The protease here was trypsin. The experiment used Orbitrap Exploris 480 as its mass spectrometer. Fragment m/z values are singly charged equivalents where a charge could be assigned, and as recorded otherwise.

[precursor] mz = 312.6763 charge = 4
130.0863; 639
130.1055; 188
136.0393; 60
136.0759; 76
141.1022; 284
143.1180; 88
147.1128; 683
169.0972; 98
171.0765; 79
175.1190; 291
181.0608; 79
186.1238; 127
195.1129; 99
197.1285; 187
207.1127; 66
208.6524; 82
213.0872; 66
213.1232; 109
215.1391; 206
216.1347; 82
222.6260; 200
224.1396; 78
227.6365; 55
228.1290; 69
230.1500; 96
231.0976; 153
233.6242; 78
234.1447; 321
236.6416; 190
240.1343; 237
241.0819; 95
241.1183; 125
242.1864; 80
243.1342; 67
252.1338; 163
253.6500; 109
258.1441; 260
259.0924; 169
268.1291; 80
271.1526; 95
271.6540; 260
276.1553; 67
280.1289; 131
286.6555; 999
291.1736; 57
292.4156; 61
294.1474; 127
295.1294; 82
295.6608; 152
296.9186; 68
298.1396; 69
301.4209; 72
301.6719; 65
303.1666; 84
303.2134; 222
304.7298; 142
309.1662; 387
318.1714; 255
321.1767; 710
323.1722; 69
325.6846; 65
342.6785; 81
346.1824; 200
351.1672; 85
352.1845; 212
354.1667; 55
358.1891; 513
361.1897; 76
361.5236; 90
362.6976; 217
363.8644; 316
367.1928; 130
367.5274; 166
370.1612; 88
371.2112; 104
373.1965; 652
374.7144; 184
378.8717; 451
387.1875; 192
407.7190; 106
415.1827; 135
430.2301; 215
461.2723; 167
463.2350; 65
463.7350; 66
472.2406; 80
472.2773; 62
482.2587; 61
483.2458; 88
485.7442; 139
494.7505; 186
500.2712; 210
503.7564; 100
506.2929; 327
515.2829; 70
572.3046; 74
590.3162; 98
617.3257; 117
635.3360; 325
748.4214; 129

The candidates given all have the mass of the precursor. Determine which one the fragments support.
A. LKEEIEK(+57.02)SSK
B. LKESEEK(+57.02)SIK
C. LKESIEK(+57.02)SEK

Result: A, LKEEIEK(+57.02)SSK.

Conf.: probable
Peaks accounted for: 147.11 y1 | 234.14 y2 | 321.18 y3 | 506.29 y4 | 253.65 y4++ | 635.34 y5 | 318.17 y5++ | 748.42 y6 | 374.71 y6++ | 503.76 y8++ | 378.87 y9+++ | 242.19 b2 | 500.27 b4 | 130.09 y1-NH3 | 216.13 y2-H2O | 303.17 y3-H2O | 617.33 y5-H2O | 309.17 y5-H2O++ | 430.23 y7-H2O++ | 494.75 y8-H2O++ | 482.26 b4-H2O | 483.25 b4-NH3 | 362.70 b6-H2O++ | 472.28 a4 | 387.19 KEE internal | 515.28 IEK(+57.02)S internal